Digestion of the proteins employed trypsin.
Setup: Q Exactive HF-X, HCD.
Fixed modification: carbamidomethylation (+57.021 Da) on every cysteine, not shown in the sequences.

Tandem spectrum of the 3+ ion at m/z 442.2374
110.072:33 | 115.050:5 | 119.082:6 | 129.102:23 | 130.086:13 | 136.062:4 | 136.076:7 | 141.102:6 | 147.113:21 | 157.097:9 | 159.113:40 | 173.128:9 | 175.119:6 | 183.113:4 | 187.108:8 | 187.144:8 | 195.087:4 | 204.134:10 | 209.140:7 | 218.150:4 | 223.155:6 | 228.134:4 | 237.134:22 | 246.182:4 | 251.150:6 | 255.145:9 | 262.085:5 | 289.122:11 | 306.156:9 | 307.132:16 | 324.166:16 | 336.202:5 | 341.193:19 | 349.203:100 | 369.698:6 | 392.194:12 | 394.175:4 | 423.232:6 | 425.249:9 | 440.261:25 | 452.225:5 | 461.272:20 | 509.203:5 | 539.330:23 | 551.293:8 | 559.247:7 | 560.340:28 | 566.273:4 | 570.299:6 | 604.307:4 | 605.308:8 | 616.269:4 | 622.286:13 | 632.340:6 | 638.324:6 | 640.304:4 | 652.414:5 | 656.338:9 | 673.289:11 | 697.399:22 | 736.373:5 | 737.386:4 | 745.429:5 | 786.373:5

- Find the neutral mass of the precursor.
  Computed: 1323.690 Da. Method: (m/z − 1.00728) × 3.

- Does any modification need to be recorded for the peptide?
  Yes. Modification(s): a diglycine remnant of ubiquitin on K1.

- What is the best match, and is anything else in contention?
  K(+114.04)SNDNLVVHGK, near certain, 99%

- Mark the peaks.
  110.072	immonium H
129.102	y1-H2O
130.086	y1-NH3
147.113	y1
187.108	y2-NH3
204.134	y2
324.166	y3-NH3
336.202	int(VVH)
341.193	y3
423.232	y4-NH3
440.261	y4
539.330	y5
559.247	b4
652.414	y6
673.289	b5
786.373	b6
Probably mixed in: SVHVTNVK (2+, m/z 442.25): y2 246.182, y4 461.272, y5 560.340, b6 638.324, y6 697.399